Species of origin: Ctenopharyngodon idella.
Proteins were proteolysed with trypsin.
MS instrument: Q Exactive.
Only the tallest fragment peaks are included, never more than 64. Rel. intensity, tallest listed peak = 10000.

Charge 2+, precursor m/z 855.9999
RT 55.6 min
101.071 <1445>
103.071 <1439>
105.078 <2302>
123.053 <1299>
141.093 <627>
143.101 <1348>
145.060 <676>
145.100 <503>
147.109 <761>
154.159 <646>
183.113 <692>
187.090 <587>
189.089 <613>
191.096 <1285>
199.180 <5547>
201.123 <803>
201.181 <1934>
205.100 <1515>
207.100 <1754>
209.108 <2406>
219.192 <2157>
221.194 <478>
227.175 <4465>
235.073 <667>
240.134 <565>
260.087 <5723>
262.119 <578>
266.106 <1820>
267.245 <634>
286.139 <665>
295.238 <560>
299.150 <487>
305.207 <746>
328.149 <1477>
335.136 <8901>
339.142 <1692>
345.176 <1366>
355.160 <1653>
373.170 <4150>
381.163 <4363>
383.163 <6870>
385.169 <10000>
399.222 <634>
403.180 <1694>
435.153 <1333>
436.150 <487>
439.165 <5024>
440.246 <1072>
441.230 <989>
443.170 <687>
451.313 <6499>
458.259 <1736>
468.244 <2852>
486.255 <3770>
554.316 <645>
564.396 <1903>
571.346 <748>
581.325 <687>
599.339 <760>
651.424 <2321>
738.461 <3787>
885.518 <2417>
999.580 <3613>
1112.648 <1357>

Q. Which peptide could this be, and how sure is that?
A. LLSGDLLNFSSLK(itraq8) [confident, 99%]

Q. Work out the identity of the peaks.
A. a2 (199.180), b2 (227.175), internal SGD (260.087), internal GDL (286.139), intact tag (305.207), internal LSGD (373.170), internal GDLL (399.222), y1 (451.313), a5 (458.259), b5-18 (468.244), b5 (486.255), y2 (564.396), b6-18 (581.325), b6 (599.339), y3 (651.424), y4 (738.461), y5 (885.518), y6 (999.580), y7 (1112.648)

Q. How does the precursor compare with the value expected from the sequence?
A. Against the calculated m/z of 856.0008, the error is -1.0 ppm.

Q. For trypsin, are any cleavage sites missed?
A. Zero.